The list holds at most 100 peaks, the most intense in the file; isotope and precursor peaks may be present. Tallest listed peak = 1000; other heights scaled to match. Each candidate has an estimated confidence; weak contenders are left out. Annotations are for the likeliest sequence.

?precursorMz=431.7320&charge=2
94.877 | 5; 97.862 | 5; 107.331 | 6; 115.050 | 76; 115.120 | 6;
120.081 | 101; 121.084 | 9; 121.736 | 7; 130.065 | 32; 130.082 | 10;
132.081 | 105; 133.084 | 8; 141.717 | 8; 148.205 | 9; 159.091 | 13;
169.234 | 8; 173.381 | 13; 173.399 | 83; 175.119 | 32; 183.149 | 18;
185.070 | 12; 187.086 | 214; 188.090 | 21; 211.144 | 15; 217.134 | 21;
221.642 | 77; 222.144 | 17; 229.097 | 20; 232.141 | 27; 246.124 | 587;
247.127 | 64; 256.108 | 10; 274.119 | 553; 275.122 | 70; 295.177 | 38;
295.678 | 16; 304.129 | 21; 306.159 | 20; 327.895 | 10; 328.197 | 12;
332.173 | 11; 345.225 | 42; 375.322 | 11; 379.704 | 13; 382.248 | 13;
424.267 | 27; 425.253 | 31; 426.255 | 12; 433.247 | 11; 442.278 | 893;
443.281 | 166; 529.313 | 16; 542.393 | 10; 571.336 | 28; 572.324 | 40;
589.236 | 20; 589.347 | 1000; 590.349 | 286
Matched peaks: 175.119 -> y(1), 232.141 -> y(2), 345.225 -> y(3), 442.278 -> y(4), 221.642 -> y(4)^2+, 589.347 -> y(5), 295.177 -> y(5)^2+, 274.119 -> b(2), 328.197 -> y(3)-NH3, 424.267 -> y(4)-H2O, 425.253 -> y(4)-NH3, 572.324 -> y(5)-NH3, 379.704 -> y(6)-NH3^2+, 256.108 -> b(2)-H2O, 246.124 -> a(2), 183.149 -> internal-PL-CO, 211.144 -> internal-PL, 120.081 -> imm. F, 159.091 -> imm. W, 121.084 -> imm. F 13C, 222.144 -> y(4)^2+ 13C, 247.127 -> a(2) 13C, 275.122 -> b(2) 13C, 295.678 -> y(5)^2+ 13C, 426.255 -> y(4)-NH3 13C, 443.281 -> y(4) 13C, 590.349 -> y(5) 13C
Proposed sequence: SWFPLGR (confidence 99%)
Modified residues: none
Formula: C42H59N11O9
Share of listed intensity explained: 83%
Backbone bonds with an ion: 5 of 6
Protein match: dTDP-4-dehydrorhamnose 3,5-epimerase (rmlC, A0A0D8FYZ9)
Organism: Ferrimicrobium acidiphilum
Precursor neutral mass: 861.449 Da
Order not fixed by the main ion series: S1-W2

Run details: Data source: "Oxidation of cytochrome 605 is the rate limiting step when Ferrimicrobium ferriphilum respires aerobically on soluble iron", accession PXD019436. Species of origin: Ferrimicrobium acidiphilum DSM 19497. Experimental condition: run type: fraction series; strain: DSM 19497; material: cells; fraction: basic reverse phase fraction 02. Digestion enzyme: trypsin. Fragmentation by HCD; spectra measured on Orbitrap Fusion.